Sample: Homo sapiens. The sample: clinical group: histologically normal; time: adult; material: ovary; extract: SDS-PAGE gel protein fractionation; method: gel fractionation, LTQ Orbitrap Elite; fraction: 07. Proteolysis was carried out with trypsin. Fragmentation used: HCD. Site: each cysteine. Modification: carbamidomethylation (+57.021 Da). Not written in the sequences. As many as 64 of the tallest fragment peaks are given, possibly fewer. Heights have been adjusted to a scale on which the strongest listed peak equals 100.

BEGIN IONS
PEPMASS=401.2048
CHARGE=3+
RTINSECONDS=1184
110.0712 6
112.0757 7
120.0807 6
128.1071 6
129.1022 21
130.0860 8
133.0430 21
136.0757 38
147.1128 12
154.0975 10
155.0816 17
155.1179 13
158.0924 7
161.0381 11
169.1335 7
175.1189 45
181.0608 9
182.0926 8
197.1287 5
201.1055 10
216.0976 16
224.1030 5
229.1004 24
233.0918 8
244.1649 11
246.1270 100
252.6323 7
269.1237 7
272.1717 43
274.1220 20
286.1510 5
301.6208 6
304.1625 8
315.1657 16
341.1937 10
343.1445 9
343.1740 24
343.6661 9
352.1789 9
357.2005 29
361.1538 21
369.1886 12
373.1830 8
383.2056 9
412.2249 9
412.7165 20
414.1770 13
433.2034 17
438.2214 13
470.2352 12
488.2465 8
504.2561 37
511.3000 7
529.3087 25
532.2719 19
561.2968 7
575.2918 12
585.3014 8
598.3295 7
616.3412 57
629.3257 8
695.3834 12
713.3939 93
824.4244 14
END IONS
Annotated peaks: [(147.1128, "y1 +K"), (244.1649, "y2 +P"), (529.3087, "y4 +ER"), (616.3412, "y5 +S"), (713.3939, "y6 +P"), (357.2005, "y6^2+"), (274.1220, "b2 +CL"), (361.1538, "b3 +S"), (129.1022, "y1-18"), (130.0860, "y1-17"), (511.3000, "y4-18"), (598.3295, "y5-18"), (695.3834, "y6-18"), (824.4244, "y7-17"), (412.2249, "y7-18^2+"), (412.7165, "y7-17^2+"), (343.1445, "b3-18"), (133.0430, "a1"), (246.1270, "a2"), (216.0976, "internal SQ"), (286.1510, "internal ER"), (373.1830, "internal SER"), (383.2056, "internal ERP"), (470.2352, "internal PSER")]
Possible sequences:
1) CLSQPSERPK | 99%
Elemental formula: C49H84N16O17S
Calculated monoisotopic mass: 1200.5921 Da
Intensity explained: 51%
Cleavages seen: 7 of 9
From protein: Acrosomal protein KIAA1210 (KIAA1210, Q9ULL0)
Protein positions: 1053-1062
Species: Homo sapiens
Measured neutral mass: 1200.593 Da